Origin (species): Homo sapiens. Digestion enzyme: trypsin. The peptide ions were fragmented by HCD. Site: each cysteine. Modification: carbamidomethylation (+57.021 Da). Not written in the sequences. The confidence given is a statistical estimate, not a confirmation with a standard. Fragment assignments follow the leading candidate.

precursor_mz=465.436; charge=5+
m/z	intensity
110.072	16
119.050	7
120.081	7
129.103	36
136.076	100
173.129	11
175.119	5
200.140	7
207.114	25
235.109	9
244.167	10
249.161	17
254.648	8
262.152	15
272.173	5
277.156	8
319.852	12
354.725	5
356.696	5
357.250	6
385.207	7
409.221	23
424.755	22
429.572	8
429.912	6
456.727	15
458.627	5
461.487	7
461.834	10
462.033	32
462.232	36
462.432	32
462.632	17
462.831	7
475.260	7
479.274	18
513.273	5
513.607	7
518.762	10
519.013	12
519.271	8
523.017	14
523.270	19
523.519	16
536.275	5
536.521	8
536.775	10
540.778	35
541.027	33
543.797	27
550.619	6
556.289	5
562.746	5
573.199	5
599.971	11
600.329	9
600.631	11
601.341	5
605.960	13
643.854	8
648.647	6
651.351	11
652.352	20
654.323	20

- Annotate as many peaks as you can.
  imm H: 110.072
imm F: 120.081
imm Y: 136.076
y1: 175.119
int(AK): 200.140
a2: 207.114
b2: 235.109
y4^2: 254.648
y2: 262.152
y8^3: 319.852
y3: 409.221
y11^3: 429.572
prec-H2O^5: 461.834
prec-NH3^5: 462.033
prec-NH3^5+i: 462.232
prec-NH3^5+2i: 462.432
prec-NH3^5+3i: 462.632
y12^3: 475.260
y8^2: 479.274
y13^3: 513.273
y13^3+i: 513.607
y9^2: 543.797
y14^3: 556.289
b9^2: 562.746
y15^3: 599.971
b15^3: 605.960
y11^2: 643.854
y16^3: 654.323

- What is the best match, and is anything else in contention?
  YAKYMENHSIEGVRHVFSR
Conf.: 0.99

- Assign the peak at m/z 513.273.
  At m/z 513.273: y13^3, corresponding to the last 13 residues (NHSIEGVRHVFSR), charge 3+.